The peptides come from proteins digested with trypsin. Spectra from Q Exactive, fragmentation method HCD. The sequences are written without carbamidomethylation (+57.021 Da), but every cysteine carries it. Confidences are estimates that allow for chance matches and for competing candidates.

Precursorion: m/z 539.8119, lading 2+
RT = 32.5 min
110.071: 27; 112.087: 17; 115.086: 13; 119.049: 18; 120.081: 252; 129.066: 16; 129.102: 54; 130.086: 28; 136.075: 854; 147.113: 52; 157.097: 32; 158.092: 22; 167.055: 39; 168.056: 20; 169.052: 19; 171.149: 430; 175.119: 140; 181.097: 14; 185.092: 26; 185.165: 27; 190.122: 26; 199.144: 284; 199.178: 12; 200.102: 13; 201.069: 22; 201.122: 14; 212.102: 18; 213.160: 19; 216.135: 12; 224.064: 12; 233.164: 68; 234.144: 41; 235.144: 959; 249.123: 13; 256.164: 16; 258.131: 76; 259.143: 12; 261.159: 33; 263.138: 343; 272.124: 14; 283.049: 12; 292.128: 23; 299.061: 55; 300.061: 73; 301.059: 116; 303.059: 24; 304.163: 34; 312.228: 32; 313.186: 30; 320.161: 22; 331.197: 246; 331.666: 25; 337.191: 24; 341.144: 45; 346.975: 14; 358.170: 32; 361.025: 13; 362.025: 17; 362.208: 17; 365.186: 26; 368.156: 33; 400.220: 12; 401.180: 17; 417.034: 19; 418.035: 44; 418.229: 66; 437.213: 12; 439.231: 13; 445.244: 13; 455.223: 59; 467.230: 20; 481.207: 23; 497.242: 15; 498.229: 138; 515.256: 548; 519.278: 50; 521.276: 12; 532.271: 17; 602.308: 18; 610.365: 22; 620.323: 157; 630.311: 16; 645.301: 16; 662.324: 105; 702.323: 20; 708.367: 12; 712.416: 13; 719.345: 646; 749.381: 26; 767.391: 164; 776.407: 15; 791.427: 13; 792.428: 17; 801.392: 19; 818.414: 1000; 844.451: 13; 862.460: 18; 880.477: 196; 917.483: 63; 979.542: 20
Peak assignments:
147.113  y1 +K
234.144  y2 +S
331.197  y3 +P
418.229  y4 +S
519.278  y5 +T
620.323  y6 +T
767.391  y7 +F
880.477  y8 +L
979.542  y9 +V
199.144  b2 +VV
312.228  b3 +L
129.102  y1-H2O
130.086  y1-NH3
216.135  y2-H2O
313.186  y3-H2O
400.220  y4-H2O
602.308  y6-H2O
749.381  y7-H2O
862.460  y8-H2O
171.149  a2
272.124  internal SPS
362.208  internal LFT
120.081  imm F
Top candidate: VVLFTTSPSK
Certainty: high, 99%
Could also be: none
Elemental formula: C50H83N11O15
Error: +2.1 ppm
Share of listed intensity explained: 26%
Bond coverage: 9 of 9
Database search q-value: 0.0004
Specificity: one end was not made by the enzyme
Order taken from the database: none